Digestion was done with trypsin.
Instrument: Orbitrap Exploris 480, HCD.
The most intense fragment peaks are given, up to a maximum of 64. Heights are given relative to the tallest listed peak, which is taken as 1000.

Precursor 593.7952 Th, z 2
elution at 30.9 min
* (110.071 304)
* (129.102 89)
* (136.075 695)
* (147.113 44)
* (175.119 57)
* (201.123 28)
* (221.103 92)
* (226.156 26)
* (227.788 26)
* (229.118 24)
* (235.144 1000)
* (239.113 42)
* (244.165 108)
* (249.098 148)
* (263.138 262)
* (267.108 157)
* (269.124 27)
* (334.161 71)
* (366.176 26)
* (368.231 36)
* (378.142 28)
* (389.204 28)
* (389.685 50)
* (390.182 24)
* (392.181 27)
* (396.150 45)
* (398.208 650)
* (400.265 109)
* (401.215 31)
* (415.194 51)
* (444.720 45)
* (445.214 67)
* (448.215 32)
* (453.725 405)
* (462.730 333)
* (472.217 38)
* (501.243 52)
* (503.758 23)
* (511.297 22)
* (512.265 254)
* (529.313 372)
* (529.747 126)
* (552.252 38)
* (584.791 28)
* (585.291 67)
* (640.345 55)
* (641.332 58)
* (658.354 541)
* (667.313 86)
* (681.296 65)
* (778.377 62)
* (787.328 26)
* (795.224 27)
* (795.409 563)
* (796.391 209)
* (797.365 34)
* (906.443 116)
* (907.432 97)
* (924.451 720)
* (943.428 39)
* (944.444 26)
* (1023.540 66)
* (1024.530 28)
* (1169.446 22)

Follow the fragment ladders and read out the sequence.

The neutral mass of the precursor (m/z 593.7952, 2+) is 1185.576 Da.

y series, reading in from the C-terminus, initial value water plus a proton (19.018):
y1 147.113: +128.095 = K
y2 244.165: +97.052 = P
y3 400.265: +156.100 = R
y4 529.313: +129.048 = E
y5 658.354: +129.041 = E
y6 795.409: +137.055 = H
y7 924.451: +129.042 = E
From: last y ion; to: whole peptide (MH+); difference: 262.13 = a gap (could be V + Y, in either order)

b ladder from the N-terminus, baseline proton = 1.007:
b2 263.138: +262.131 = a gap (could be V + Y, in either order)
b3 392.181: +129.043 = E
b(n) 787.328: +395.147 = residues not identified by this step
b(n) 943.428: +156.100 = R
How far from the last b ion to MH+ minus water? 225.14 = a gap (could be K + P, in either order)

Sequence with mass gaps: [262.131]EHEERPK.

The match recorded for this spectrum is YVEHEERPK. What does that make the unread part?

Gap 262.131 -> YV (262.132)
Total: 1185.578 Da calculated, 1185.576 Da from the precursor.

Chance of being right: 0.99
Peak identities: immonium H (110.071), y1-H2O (129.102), immonium Y (136.075), y1 (147.113), internal-VE-CO (201.123), y2-H2O (226.156), internal-VE (229.118), a2 (235.144), internal-EH-CO (239.113), y2 (244.165), internal-EH-H2O (249.098), b2 (263.138), internal-EH (267.108), internal-VEH (366.176), internal-EHE-H2O (378.142), y6-H2O^2 (389.204), b3 (392.181), internal-EHE (396.150), y6^2 (398.208), y3 (400.265), internal-EER (415.194), y7-H2O^2 (453.725), y7^2 (462.730), b7^2 (472.217), y4-H2O (511.297), y8^2 (512.265), y4 (529.313), internal-HEER (552.252), precursor-H2O^2 (584.791), y5-H2O (640.345), y5 (658.354), y6-NH3 (778.377), b6 (787.328), y6 (795.409), y7-H2O (906.443), y7-NH3 (907.432), y7 (924.451), b7 (943.428)